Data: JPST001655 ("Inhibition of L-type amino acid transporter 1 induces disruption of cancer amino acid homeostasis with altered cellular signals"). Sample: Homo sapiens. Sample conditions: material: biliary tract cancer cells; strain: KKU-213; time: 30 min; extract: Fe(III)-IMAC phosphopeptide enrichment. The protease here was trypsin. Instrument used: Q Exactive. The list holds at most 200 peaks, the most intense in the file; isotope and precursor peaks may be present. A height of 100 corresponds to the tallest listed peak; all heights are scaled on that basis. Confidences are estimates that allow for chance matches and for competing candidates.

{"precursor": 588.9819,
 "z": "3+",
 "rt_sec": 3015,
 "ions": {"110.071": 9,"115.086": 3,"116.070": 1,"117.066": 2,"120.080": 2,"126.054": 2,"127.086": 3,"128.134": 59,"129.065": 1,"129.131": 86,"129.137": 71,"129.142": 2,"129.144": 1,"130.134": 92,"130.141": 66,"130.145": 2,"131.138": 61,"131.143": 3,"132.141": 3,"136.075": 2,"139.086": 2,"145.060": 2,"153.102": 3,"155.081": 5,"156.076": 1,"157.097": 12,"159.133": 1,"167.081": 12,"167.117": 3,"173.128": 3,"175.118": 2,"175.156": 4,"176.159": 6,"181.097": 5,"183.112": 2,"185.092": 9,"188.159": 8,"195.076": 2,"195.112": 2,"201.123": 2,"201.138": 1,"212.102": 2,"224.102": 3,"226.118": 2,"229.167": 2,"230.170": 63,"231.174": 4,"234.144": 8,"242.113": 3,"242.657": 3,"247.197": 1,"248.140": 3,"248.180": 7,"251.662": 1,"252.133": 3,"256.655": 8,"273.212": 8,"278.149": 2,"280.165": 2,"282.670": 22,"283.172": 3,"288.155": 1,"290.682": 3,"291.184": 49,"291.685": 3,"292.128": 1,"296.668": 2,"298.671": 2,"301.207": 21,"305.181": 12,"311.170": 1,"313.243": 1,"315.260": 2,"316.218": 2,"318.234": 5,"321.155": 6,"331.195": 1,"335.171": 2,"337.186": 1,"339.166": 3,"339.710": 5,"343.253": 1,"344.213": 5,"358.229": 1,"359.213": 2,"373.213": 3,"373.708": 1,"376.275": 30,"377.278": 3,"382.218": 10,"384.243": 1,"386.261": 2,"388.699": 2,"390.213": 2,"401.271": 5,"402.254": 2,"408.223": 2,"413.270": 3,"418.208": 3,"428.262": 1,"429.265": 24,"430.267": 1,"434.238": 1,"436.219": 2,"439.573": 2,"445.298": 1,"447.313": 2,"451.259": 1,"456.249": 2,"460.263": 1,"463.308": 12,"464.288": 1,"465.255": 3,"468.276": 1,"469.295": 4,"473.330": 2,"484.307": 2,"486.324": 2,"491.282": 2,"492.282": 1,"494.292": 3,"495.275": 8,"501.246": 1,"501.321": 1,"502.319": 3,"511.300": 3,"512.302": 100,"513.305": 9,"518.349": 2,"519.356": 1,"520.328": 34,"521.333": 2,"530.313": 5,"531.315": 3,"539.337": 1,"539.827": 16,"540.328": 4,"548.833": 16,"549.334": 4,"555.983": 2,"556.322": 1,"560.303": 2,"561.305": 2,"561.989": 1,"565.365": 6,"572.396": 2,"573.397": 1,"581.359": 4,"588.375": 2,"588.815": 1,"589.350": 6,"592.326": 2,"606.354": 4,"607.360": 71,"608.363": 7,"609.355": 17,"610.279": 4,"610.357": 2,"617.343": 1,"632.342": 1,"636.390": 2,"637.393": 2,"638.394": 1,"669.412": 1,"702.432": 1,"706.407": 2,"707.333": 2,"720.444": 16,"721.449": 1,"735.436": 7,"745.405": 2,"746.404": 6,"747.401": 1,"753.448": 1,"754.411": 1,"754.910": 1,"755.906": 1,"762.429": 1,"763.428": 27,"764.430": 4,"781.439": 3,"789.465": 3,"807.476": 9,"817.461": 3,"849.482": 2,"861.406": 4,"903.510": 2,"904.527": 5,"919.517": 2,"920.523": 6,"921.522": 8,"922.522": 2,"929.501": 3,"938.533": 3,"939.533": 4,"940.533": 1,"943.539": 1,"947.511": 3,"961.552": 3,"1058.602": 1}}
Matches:
1. [TMT6plex]-AQT[Phospho]PPGPSLSGSK[TMT6plex]: 99%
Modifications: a TMT 6/10/11-plex tag on the N-terminus, phosphorylation on T3 and a TMT 6/10/11-plex tag on K13
Error: +0.8 ppm
Bonds covered: 12 of 12
Protein match: Serine/arginine repetitive matrix protein 2 (SRRM2, Q9UQ35)
Taxon: Homo sapiens
Precursor neutral mass: 1763.924 Da
Labelled peaks: 512.302 (b3-H3PO4+), 130.134 (tag reporter), 129.131 (tag reporter), 607.360 (y4+), 129.137 (tag reporter), 130.141 (tag reporter), 230.170 (whole tag), 131.138 (tag reporter), 128.134 (tag reporter), 520.328 (y3+), 376.275 (y1+), 763.428 (b6-H3PO4+), 429.265 (b2+), 301.207 (b1+), 609.355 (b4-H3PO4+), 720.444 (y5+), 463.308 (y2+), 157.097 (int(PS-CO)), 167.081 (int(PS-H2O)), 807.476 (y6+), 185.092 (int(PS)), 513.305 (b3-H3PO4+ 13C), 273.212 (a1+), 608.363 (y4+ 13C), 589.350 (y4-H2O+), 904.527 (y7+), 401.271 (a2+), 155.081 (int(PG)), 231.174 (whole tag 13C), 861.406 (b6+), 610.279 (b3+), 764.430 (b6-H3PO4+ 13C), 502.319 (y3-H2O+), 127.086 (int(PG-CO)), 961.552 (y8+), 377.278 (y1+ 13C), 252.133 (int(PPG)), 339.166 (int(PGPS)), 167.117 (int(PP-CO)), 131.143 (tag reporter), 132.141 (tag reporter 13C), 173.128 (int(SL-CO)), 224.102 (int(GPS-H2O)), 947.511 (b8-H3PO4+), 242.113 (int(GPS)), 789.465 (y6-H2O+), 129.142 (tag reporter), 436.219 (int(PPGPS)), 707.333 (b4+), 145.060 (int(SG)), 521.333 (y3+ 13C), 201.123 (int(SL)), 610.357 (b4-H3PO4+ 13C), 706.407 (b5-H3PO4+), 130.145 (tag reporter), 117.066 (int(SG-CO)), 195.112 (int(PP)), 183.112 (int(SL-H2O)), 430.267 (b2+ 13C), 702.432 (y5-H2O+), 129.144 (tag reporter), 445.298 (y2-H2O+), 943.539 (y8-H2O+), 251.662 (y3-H2O++), 288.155 (int(SLS)), 721.449 (y5+ 13C), 1058.602 (y9+)